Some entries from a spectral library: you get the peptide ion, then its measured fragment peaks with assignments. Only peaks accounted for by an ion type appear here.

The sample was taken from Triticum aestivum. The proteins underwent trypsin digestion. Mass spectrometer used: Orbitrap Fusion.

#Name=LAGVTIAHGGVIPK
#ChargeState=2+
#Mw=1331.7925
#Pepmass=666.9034
Peak ProductMz Relative ion
1 244.165 100 y2
2 129.102 40 y1-H2O
3 992.589 40 y10
4 1089.649 39 b12
5 242.149 35 b3
6 976.555 31 b11
7 778.456 25 y8
8 313.223 24 a4
9 185.128 21 b2
10 226.154 20 y2-H2O
11 707.417 19 y7
12 147.112 17 y1
13 891.539 16 y9
14 496.798 16 y10++
15 574.841 13 y12++
16 341.218 13 b4
17 157.133 12 a2
18 570.361 12 y6
19 610.359 10 y13++
20 1148.677 9 y12
21 258.144 9 GVT internal
22 424.255 9 b5-H2O
23 763.442 8 b8
24 877.485 7 b10
25 442.266 7 b5
26 201.123 7 VT internal
27 228.134 7 AGV internal
28 240.134 7 GVT-H2O internal
29 130.086 7 y1-NH3
30 948.562 6 a11
$$$$
Conf.: 99%